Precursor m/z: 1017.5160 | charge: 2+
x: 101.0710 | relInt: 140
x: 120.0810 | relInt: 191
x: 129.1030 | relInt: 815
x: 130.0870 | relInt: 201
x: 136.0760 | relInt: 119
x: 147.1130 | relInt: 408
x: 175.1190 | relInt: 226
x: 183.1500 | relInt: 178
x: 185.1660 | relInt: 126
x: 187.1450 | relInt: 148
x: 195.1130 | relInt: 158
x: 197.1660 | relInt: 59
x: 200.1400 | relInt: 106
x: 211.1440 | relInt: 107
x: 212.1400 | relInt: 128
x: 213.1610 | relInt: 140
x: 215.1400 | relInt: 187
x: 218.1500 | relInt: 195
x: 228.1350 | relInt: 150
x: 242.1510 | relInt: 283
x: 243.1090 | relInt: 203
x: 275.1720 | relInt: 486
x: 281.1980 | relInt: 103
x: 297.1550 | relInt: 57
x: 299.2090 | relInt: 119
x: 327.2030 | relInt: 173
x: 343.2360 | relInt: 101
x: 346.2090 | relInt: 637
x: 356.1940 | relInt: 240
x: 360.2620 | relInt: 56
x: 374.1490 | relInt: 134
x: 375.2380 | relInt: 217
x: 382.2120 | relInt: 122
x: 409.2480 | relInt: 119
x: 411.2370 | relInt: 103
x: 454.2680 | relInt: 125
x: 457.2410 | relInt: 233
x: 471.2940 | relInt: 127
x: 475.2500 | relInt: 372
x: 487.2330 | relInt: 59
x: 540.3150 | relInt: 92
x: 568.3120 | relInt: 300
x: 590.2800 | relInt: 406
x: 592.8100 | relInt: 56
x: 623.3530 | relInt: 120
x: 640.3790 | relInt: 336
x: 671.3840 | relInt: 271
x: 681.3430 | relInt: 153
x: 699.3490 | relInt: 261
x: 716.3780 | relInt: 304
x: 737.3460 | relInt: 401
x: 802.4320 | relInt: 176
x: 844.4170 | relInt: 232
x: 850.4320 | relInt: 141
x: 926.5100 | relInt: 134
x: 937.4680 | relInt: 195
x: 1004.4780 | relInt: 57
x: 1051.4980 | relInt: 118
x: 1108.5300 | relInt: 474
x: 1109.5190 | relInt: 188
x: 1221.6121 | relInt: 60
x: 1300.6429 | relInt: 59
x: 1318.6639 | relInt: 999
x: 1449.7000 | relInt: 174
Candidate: KTLQNMPIGNSLFDEAGAK 99%
Mods: none
Elemental formula: C88H144N24O29S
Precursor mass error: -3.8 ppm
Share of listed intensity explained: 74%
Bond coverage: 16 of 18
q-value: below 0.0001
Taxon: Neurospora crassa
Order taken from the database: K1-L3
Ions assigned:
147.1130 → y1
218.1500 → y2
275.1720 → y3
346.2090 → y4
475.2500 → y5
590.2800 → y6
737.3460 → y7
850.4320 → y8
937.4680 → y9
1051.4980 → y10
1108.5300 → y11
1221.6121 → y12
1318.6639 → y13
1449.7000 → y14
343.2360 → b3
471.2940 → b4
716.3780 → b6
926.5100 → b8
592.8100 → b11^2
129.1030 → y1-18
130.0870 → y1-17
200.1400 → y2-18
457.2410 → y5-18
1300.6429 → y13-18
212.1400 → b2-18
454.2680 → b4-17
568.3120 → b5-17
699.3490 → b6-17
183.1500 → PI-28 internal
187.1450 → TL-28 internal
211.1440 → PI internal
215.1400 → TL internal
242.1510 → LQ internal
243.1090 → QN internal
356.1940 → LQN internal
374.1490 → QNM internal
382.2120 → PIGN internal
487.2330 → LQNM internal
101.0710 → immonium Q
120.0810 → immonium F

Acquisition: The sample comes from Neurospora crassa. The sample: strain: FGSC 2489; genotype: wild type; medium: Vogel's salts, pre-grown on 2% sucrose; treatment: cellobiose; dose: 0.5%; time: 2 minute. The peptides come from proteins digested with trypsin. Measured on Q Exactive.